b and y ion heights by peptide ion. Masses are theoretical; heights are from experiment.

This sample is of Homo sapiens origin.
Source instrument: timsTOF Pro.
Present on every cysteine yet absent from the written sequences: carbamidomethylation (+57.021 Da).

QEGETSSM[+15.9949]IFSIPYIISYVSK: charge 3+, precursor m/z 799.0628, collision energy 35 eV
496.277;0.89 [y4]
535.300;0.56 [y9++]
545.220;0.40 [b5]
719.284;1.00 [b7]
809.477;0.39 [y7]
866.320;0.23 [b8]
972.540;0.26 [y8]
979.404;0.24 [b9]
1069.593;0.08 [y9]
1126.472;0.22 [b10]

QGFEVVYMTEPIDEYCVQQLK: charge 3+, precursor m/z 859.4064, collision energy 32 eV
260.197;0.61 [y2]
469.742;0.12 [y7++]
516.314;1.00 [y4]
534.263;0.54 [y8++]
561.267;0.65 [b5]
615.382;0.43 [y5]
660.335;0.40 [b6]
696.845;0.98 [y11++]
761.366;0.55 [y12++]
775.413;0.25 [y6]
938.476;0.41 [y7]
1067.519;0.42 [y8]
1122.532;0.29 [y18++]
1182.546;0.39 [y9]
1392.683;0.28 [y11]

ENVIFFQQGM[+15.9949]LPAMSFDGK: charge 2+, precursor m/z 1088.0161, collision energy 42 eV
343.161;0.54 [b3]
456.245;0.14 [b4]
466.230;0.54 [y4]
553.262;0.52 [y5]
603.314;0.52 [b5]
684.302;0.51 [y6]
750.382;1.00 [b6]
852.392;0.36 [y8]
878.441;0.55 [b7]
965.476;0.64 [y9]
1006.499;0.34 [b8]
1063.521;0.60 [b9]
1112.511;0.07 [y10]
1323.640;0.52 [b11]

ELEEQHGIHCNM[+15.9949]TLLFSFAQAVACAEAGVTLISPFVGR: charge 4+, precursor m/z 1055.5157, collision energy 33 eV
495.293;1.00 [y9++]
575.330;0.88 [y5]
662.362;0.73 [y6]
747.809;0.87 [b12++]
775.446;0.40 [y7]
888.530;0.63 [y8]
989.578;0.60 [y9]
1028.467;0.48 [b17++]
1088.646;0.20 [y10]
1145.668;0.89 [y11]
1286.602;0.44 [b22++]

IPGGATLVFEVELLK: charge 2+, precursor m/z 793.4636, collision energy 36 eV
260.197;0.64 [y2]
268.166;0.76 [b3]
325.187;0.52 [b4]
373.281;0.66 [y3]
396.224;0.84 [b5]
497.272;1.00 [b6]
502.324;0.89 [y4]
601.392;0.43 [y5]
610.356;0.45 [b7]
709.424;0.50 [b8]
730.435;0.86 [y6]
856.493;0.36 [b9]
877.503;0.70 [y7]
976.571;0.36 [y8]
985.535;0.17 [b10]
1084.604;0.32 [b11]
1089.655;0.30 [y9]
1190.703;0.39 [y10]
1213.646;0.57 [b12]
1261.740;0.07 [y11]
1326.730;0.16 [b13]
1375.783;0.57 [y13]
1472.836;0.29 [y14]

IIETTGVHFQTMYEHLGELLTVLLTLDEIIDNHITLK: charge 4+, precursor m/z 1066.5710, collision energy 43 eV
227.175;1.00 [b2]
356.218;0.21 [b3]
361.245;0.81 [y3]
457.266;0.33 [b4]
474.329;0.41 [y4]
533.816;0.04 [y9++]
558.313;0.21 [b5]
611.388;0.49 [y5]
712.393;0.84 [y12++]
714.403;0.38 [b7]
725.430;0.53 [y6]
761.374;0.30 [b13++]
762.917;0.34 [y13++]
819.459;0.70 [y14++]
840.457;0.63 [y7]
851.462;0.75 [b8]
894.425;0.44 [b15++]
950.967;0.48 [b16++]
953.541;0.37 [y8]
976.059;0.20 [y17++]
998.531;0.38 [b9]
1032.601;0.42 [y18++]
1043.999;0.21 [b18++]
1066.625;0.04 [y9]
1157.083;0.24 [b20++]
1257.141;0.40 [b22++]
1310.695;0.36 [y11]
1313.683;0.22 [b23++]
1370.225;0.29 [b24++]
1420.749;0.38 [b25++]
1524.827;0.25 [y13]

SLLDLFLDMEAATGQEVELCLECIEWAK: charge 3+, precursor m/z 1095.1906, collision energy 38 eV
404.229;0.69 [y3]
429.234;0.86 [b4]
604.776;0.67 [y9++]
661.318;0.58 [y10++]
689.387;0.54 [b6]
802.471;0.69 [b7]
806.387;0.77 [y6]
1118.517;1.00 [y19++]
1208.544;0.48 [y9]
1321.628;0.46 [y10]